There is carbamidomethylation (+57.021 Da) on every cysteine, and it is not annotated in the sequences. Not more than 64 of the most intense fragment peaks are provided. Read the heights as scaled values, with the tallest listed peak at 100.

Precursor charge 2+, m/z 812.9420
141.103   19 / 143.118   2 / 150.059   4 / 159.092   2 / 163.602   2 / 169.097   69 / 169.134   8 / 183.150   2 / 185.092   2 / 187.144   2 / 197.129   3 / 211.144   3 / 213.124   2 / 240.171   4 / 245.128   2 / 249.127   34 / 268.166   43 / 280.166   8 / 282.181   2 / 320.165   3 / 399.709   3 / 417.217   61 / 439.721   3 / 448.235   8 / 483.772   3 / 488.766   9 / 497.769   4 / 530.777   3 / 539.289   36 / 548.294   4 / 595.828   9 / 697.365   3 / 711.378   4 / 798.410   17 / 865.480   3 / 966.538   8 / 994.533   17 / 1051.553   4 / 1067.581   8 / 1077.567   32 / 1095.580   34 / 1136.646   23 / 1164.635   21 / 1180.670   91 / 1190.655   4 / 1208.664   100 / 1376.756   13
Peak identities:
141.103	PA-CO internal
150.059	y(1)
169.097	PA internal
169.134	PV-CO internal
183.150	IP-CO internal
185.092	SP internal
197.129	PV internal
211.144	IP internal
249.127	y(2)
268.166	PAV internal
282.181	IPA internal
320.165	y(3)
399.709	b(7) 2+
417.217	y(4)
439.721	b(8)-NH3 2+
448.235	b(8) 2+
488.766	b(9)-H2O 2+
497.769	b(9) 2+
539.289	b(10)-H2O 2+
548.294	b(10) 2+
595.828	b(11)-H2O 2+
697.365	PERLNS internal
711.378	b(6)
798.410	b(7)
966.538	a(9)
994.533	b(9)
1067.581	a(10)
1077.567	b(10)-H2O
1095.580	b(10)
1180.670	a(11)
1190.655	b(11)-H2O
1208.664	b(11)
1376.756	b(13)
Peptide call: TPERLNSPVTIPAVM
Match probability: 99%
Could also be: n/a
Mods: none
Explained intensity: 89%
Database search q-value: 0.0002
Source protein: Prostaglandin E2 receptor EP4 subtype (Ptger4, P32240)
Species: Mus musculus
Observed mass: 1623.869 Da
Residues the ladder does not order: T1-N6

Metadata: The experiment did not involve protease digestion of the sample. Data acquired on Q Exactive.